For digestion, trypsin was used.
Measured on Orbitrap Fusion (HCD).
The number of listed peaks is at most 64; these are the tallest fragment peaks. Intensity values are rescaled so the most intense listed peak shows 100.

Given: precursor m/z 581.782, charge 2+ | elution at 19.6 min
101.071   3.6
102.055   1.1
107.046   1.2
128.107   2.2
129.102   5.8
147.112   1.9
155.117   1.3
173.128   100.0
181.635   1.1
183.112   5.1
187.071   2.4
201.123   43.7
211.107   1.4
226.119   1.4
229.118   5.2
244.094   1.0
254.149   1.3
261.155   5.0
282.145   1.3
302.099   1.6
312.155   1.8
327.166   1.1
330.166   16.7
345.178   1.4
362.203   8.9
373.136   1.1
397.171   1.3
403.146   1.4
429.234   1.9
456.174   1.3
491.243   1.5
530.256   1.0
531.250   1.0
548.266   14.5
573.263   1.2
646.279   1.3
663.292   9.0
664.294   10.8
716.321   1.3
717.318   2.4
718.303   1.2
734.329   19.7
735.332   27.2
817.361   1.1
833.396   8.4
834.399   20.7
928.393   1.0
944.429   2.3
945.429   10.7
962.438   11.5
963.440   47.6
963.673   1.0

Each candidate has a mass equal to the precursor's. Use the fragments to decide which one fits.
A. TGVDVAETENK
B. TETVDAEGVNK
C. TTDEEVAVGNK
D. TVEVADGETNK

D. In terms of matched b and y ions, the counts are 4 for A, 3 for B, 3 for C and 13 for D.

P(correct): 99%
Labelled peaks: 102.055 Imm-E, 129.102 y1-H2O, 147.112 y1, 173.128 a2, 183.112 b2-H2O, 187.071 int AD, 201.123 b2, 211.107 int VE-H2O, 229.118 int VE, 244.094 int ADG, 261.155 y2, 302.099 int DGE, 312.155 b3-H2O, 330.166 b3, 345.178 y3-NH3, 362.203 y3, 373.136 int ADGE, 403.146 int DGET, 429.234 b4, 491.243 y4, 530.256 y5-H2O, 531.250 y10²⁺, 548.266 y5, 573.263 precursor-NH3²⁺, 663.292 y6, 716.321 y7-H2O, 734.329 y7, 833.396 y8, 944.429 y9-H2O, 962.438 y9